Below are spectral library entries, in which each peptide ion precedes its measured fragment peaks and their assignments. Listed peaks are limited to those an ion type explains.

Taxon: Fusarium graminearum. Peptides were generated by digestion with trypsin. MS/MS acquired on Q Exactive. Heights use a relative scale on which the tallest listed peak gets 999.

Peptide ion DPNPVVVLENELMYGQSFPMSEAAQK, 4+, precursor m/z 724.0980
226.082 [113] EN-H2O internal
244.093 [123] EN internal
296.196 [64] PVV internal
327.131 [74] b3
342.202 [73] VLE internal
346.212 [64] y3
357.178 [77] LEN internal
407.159 [64] b4-NH3
417.250 [76] y4
431.211 [233] y8²⁺
523.252 [88] b5
622.321 [315] b6
633.325 [242] y6
721.390 [339] b7
764.358 [142] y7
834.475 [189] b8
861.416 [999] y8
963.512 [147] b9
1008.484 [146] y9
1095.518 [75] y10
1280.592 [110] y12
Match probability: 99%

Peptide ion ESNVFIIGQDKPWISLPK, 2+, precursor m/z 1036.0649
147.113 [141] y1
226.155 [122] y2-H2O
244.166 [999] y2
284.139 [151] PW internal
313.115 [479] b3-H2O
331.125 [680] b3
402.201 [259] a4
412.184 [302] b4-H2O
430.195 [554] b4
444.286 [186] y4
549.268 [164] a5
559.254 [161] b5-H2O
577.265 [369] b5
672.339 [100] b6-H2O
673.325 [163] b6-NH3
690.348 [247] b6
725.438 [133] y6-H2O
821.475 [108] y14²⁺
840.502 [497] y7
968.602 [215] y8
1083.632 [183] y9
1268.703 [702] y11
1381.786 [600] y12
1494.871 [211] y13
1495.875 [258] y13 iso1
1641.936 [240] y14
Match probability: 99%

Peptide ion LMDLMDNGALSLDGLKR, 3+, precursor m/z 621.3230
175.119 [281] y1
201.124 [401] LS internal
217.138 [992] a2
229.119 [305] DL internal
243.110 [98] NGA internal
245.132 [266] b2
247.075 [232] MD internal
287.099 [108] DNG internal
303.215 [83] y2
358.136 [80] DNGA internal
360.160 [737] b3
394.736 [61] y7²⁺
451.279 [70] y8²⁺
473.320 [666] y4
515.306 [63] y10²⁺
572.329 [135] y11²⁺
588.348 [382] y5
629.841 [139] y12²⁺
686.856 [59] y13-NH3²⁺
687.354 [75] y13-NH3²⁺ iso1
695.365 [246] y13²⁺
701.434 [340] y6
751.903 [76] y14²⁺
752.406 [94] y14²⁺ iso1
770.451 [71] y7-H2O
788.465 [999] y7
809.419 [167] y15²⁺
901.550 [718] y8
972.585 [223] y9
1029.607 [389] y10
1126.623 [71] y11-NH3
1143.655 [218] y11
1241.659 [139] y12-NH3
1258.677 [349] y12
1389.716 [84] y13
Match probability: 99%

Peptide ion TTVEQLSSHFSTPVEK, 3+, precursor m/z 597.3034
129.103 [396] y1-H2O
130.087 [999] y1-NH3
147.113 [321] y1
169.134 [216] PV-CO internal
173.129 [350] TV-CO internal
175.108 [674] a2
185.093 [571] b2-H2O
197.129 [232] PV internal
201.124 [432] TV internal
203.103 [592] b2
229.119 [326] VE internal
240.098 [159] EQ-H2O internal
258.109 [244] EQ internal
258.145 [350] y2-H2O
276.156 [357] y2
284.161 [228] b3-H2O
357.176 [178] VEQ internal
472.279 [607] y4
616.325 [223] y11²⁺
660.360 [361] y6
671.344 [209] y12-H2O²⁺
671.838 [308] y12-NH3²⁺
735.866 [295] y13-H2O²⁺
744.874 [406] y13²⁺
794.404 [230] y14²⁺
807.429 [335] y7
944.483 [210] y8
1031.517 [224] y9
1118.550 [466] y10
1231.637 [181] y11
Match probability: 99%